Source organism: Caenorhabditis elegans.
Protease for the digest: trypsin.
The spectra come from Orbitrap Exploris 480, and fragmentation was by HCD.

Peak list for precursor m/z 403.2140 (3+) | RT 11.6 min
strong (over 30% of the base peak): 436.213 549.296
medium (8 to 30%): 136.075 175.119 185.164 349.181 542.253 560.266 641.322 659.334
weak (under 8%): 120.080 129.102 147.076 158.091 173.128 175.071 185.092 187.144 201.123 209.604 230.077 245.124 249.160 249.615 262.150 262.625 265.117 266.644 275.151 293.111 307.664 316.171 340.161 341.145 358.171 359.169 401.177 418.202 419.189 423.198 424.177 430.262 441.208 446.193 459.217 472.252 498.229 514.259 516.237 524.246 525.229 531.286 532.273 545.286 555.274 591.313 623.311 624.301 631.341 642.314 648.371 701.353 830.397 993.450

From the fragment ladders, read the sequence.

The precursor m/z of 403.2140 at charge 3+ translates to a neutral mass of 1206.620 Da.

Reading from the C-terminal end, the y series starts at water plus a proton (19.018):
y1 175.119: +156.101 = R
y2 262.150: +87.031 = S
y3 349.181: +87.031 = S
y4 436.213: +87.032 = S
y5 549.296: +113.083 = L/I
y6 648.371: +99.075 = V
Remaining mass between the last y ion and MH+: 559.26 = a gap, not read here

b-ion series, N-terminus onward, starting at 1.007 (a proton):
b2 230.077: +229.070 = a gap consistent with D + N
b3 358.171: +128.094 = K
b4 459.217: +101.046 = T
b5 560.266: +101.049 = T
b6 659.334: +99.068 = V

The steps fix [gap 229.070]KTTVLSSSR, where a mass stands for residues that they leave open. L stands for leucine or isoleucine, which have the same mass.

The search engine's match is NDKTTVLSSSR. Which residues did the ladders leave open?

Gap 229.070 -> ND (229.070)
Whole peptide: calculated 1206.620 Da, measured 1206.620.

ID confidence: firm, 99%
Marked peaks: 175.12 is y1, 262.15 is y2, 349.18 is y3, 436.21 is y4, 549.30 is y5, 275.15 is y5++, 648.37 is y6, 230.08 is b2, 358.17 is b3, 459.22 is b4, 560.27 is b5, 659.33 is b6, 158.09 is y1-NH3, 245.12 is y2-NH3, 418.20 is y4-H2O, 419.19 is y4-NH3, 209.60 is y4-H2O++, 531.29 is y5-H2O, 532.27 is y5-NH3, 631.34 is y6-NH3, 316.17 is y6-NH3++, 340.16 is b3-H2O, 341.15 is b3-NH3, 441.21 is b4-H2O, 542.25 is b5-H2O, 641.32 is b6-H2O, 642.31 is b6-NH3, 147.08 is int. SS-CO, 173.13 is int. TV-CO, 175.07 is int. SS, 201.12 is int. TV, 430.26 is int. KTTV